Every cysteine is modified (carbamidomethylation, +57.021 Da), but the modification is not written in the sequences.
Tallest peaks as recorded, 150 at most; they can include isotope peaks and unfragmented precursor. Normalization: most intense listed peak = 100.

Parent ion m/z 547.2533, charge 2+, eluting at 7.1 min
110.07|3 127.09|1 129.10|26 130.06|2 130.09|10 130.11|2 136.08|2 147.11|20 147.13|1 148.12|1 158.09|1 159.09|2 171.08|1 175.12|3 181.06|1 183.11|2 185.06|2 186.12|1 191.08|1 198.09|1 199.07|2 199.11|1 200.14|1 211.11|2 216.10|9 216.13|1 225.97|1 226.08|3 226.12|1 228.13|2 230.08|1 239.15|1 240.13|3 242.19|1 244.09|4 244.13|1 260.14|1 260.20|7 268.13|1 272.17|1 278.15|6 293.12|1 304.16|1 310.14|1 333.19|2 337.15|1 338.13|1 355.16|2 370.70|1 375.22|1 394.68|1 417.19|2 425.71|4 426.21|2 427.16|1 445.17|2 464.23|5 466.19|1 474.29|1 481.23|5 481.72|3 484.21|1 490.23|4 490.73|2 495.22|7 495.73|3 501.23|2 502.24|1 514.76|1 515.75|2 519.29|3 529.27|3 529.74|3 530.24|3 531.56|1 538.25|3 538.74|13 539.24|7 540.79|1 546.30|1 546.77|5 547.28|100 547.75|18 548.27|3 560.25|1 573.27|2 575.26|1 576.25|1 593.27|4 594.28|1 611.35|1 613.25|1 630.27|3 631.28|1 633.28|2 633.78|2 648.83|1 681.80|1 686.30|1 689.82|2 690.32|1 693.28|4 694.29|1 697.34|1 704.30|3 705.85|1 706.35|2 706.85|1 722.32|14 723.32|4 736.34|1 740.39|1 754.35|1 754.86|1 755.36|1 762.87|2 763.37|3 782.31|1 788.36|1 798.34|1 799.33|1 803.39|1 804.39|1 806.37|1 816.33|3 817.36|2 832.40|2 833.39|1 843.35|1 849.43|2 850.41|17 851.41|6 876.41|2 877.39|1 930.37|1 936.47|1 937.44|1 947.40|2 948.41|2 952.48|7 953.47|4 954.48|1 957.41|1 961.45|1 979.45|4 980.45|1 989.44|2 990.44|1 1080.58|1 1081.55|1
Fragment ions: 147.11 is y1, 278.15 is y2, 464.23 is y3, 593.27 is y4, 722.32 is y5, 850.41 is y6, 425.71 is y6^2, 979.45 is y7, 490.23 is y7^2, 244.09 is b2, 501.23 is b4, 630.27 is b5, 947.40 is b7, 129.10 is y1-18, 130.09 is y1-17, 260.14 is y2-18, 575.26 is y4-18, 576.25 is y4-17, 704.30 is y5-18, 832.40 is y6-18, 833.39 is y6-17, 417.19 is y6-17^2, 961.45 is y7-18, 481.23 is y7-18^2, 226.08 is b2-18, 355.16 is b3-17, 484.21 is b4-17, 613.25 is b5-17, 798.34 is b6-18, 799.33 is b6-17, 930.37 is b7-17, 216.10 is a2, 538.25 is precursor-18^2, 538.74 is precursor-17^2, 427.16 is internal EEW-18, 445.17 is internal EEW, 573.27 is internal KEEW, 159.09 is imm W, 130.11 is y1-18 isotope, 148.12 is y1 isotope, 426.21 is y6^2 isotope, 481.72 is y7-18^2 isotope, 490.73 is y7^2 isotope, 502.24 is b4 isotope, 539.24 is precursor-17^2 isotope, 723.32 is y5 isotope, 851.41 is y6 isotope, 980.45 is y7 isotope
Suggested sequence: NEKEEWMK, probability 0.99
Mods: none; Calculated mass: 1092.4910 Da; Precursor mass error: +1.0 ppm; Share of listed intensity explained: 43%; Bond coverage: 7 of 7; Order not fixed by the main ion series: none

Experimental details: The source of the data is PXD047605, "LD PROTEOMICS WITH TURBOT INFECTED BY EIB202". The sample material stems from Scophthalmus maximus. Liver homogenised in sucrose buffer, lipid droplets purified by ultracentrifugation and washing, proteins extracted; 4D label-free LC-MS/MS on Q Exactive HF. Experimental condition: material: liver lipid droplets; time: 48 hours post-injection; treatment: PBS injection (control). The sample was digested using trypsin. Measured on Q Exactive HF (HCD).